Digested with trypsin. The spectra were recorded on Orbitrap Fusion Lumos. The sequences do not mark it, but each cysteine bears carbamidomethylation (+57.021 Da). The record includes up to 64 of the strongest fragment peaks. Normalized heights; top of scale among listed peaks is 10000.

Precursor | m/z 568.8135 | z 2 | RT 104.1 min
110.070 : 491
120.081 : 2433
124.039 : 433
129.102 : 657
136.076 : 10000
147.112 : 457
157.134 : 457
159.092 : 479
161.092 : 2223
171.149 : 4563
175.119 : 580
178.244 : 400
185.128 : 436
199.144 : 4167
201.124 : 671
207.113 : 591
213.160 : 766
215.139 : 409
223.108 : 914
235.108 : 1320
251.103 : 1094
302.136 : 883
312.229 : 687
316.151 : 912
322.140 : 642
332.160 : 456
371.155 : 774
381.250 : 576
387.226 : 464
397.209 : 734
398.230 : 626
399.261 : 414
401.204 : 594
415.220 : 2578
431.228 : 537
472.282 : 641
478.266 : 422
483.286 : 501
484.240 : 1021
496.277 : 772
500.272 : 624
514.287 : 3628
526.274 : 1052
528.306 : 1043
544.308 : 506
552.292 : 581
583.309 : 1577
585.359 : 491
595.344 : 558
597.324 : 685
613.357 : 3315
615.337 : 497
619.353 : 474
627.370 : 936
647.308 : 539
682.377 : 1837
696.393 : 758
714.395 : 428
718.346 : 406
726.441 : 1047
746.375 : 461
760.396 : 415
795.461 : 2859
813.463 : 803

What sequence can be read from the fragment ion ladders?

Precursor: m/z 568.8135; charge: 2+; neutral mass: 1135.612 Da.

b series, read from the N-terminus, beginning at a proton (1.007):
b2 199.144: +198.137 = tentatively V + V
b3 312.229: +113.085 = L/I
b4 399.261: +87.032 = S
b5 514.287: +115.026 = D
b6 613.357: +99.070 = V
b7 726.441: +113.084 = L/I
Step from the last b ion to MH+ less water: 392.17 = an unread stretch

From these steps alone: <198.137>LSDVL<392.17>. Read L as L or I.

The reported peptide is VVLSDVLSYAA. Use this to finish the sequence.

198.137 Da is VV, whose residues add up to 198.137.
392.17 Da is SYAA, whose residues add up to 392.170.
The whole peptide comes to 1135.612 Da, against 1135.612 measured.

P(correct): 0.99
Annotated peaks:
ion	m/z
y2	161.092
b2	199.144
b3	312.229
b4	399.261
b5	514.287
b6	613.357
b7	726.441
b4-18	381.250
b5-18	496.277
b6-18	595.344
b8-18	795.461
a2	171.149
a6	585.359
int(LS)	201.124
int(YA-28)	207.113
int(VL)	213.160
int(SY-28)	223.108
int(YA)	235.108
int(SY)	251.103
int(SDV)	302.136
int(LSD)	316.151
int(SYA)	322.140
int(VLSD)	415.220
imm(Y)	136.076